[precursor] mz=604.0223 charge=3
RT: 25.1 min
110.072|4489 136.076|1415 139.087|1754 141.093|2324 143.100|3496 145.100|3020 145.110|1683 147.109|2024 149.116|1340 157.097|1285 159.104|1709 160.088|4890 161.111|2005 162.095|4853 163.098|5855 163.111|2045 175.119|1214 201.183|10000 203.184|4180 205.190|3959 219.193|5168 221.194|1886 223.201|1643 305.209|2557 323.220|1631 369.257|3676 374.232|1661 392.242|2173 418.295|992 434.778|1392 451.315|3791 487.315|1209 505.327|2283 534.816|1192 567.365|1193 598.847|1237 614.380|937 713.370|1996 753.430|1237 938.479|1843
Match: [iTRAQ8plex]-K[iTRAQ8plex]MAEQYK[iTRAQ8plex]
Probability: 90%
Also possible: none in contention
Theoretical neutral mass: 1809.0587 Da
Precursor error: -7.5 ppm
Cleavages seen: 5 of 6
Neutral mass: 1809.045 Da
Residues the ladder does not order: A3-E4
Interpreted peaks:
ion	m/z
Imm-Y	136.076
whole tag	305.209
b(1)++	369.257
b(2)++	434.778
y(1)	451.315
b(4)++	534.816
b(5)++	598.847
y(2)	614.380

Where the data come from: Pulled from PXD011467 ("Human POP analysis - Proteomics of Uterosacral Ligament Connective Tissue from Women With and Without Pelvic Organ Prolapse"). The biological source of the sample is Homo sapiens. Recorded for this sample: material: uterosacral ligament connective tissue. Digestion enzyme: trypsin. The instrument was Q Exactive.